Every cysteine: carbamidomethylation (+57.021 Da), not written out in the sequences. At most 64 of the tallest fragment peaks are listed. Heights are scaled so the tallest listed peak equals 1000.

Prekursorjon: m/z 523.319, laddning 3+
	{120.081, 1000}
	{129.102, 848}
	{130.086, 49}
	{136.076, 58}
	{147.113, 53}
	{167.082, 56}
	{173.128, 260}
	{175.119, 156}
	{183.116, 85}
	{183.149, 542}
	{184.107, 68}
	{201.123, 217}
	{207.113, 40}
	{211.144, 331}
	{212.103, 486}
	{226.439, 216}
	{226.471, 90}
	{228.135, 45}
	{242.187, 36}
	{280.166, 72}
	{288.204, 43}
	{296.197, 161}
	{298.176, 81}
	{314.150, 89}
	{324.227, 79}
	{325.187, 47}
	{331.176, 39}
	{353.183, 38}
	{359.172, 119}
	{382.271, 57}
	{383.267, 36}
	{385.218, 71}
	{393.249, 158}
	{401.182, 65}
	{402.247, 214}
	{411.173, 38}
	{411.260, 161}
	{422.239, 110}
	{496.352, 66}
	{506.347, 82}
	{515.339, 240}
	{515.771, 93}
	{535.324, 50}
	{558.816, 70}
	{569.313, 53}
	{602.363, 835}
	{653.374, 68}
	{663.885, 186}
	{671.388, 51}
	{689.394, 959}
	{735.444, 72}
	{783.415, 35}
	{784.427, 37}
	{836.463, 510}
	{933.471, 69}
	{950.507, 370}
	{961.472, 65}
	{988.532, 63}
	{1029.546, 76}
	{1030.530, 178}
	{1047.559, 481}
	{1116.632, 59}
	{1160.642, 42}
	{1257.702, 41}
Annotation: 129.102 (y1-18), 130.086 (y1-17), 147.113 (y1), 242.187 (b2), 558.816 (y9^2), 663.885 (y11^2), 988.532 (y8), 1116.632 (y9)
Rank 1: LKPIKELEDNLKK
P(correct): 90%
Chemical formula: C71H126N18O21 | Monoisotopic mass: 1566.9345 Da | Protein: Laminin subunit alpha-2 (LAMA2, P24043) | Measured neutral mass: 1566.935 Da
Likely interfering peptide: ISLPLPNFSSLNLR [z=3] - 175.119 (y1), 201.123 (b2), 288.204 (y2), 402.247 (y3), 411.260 (b4), 602.363 (y5), 689.394 (y6), 735.444 (b7), 836.463 (y7), 950.507 (y8), 1047.559 (y9), 1160.642 (y10), 1257.702 (y11)

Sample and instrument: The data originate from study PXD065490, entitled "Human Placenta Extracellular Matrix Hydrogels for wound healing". Material from Homo sapiens was analysed. Conditions of this sample: material: decellularized placental extracellular matrix. Digestion: trypsin. Acquisition was done on Orbitrap Exploris 480.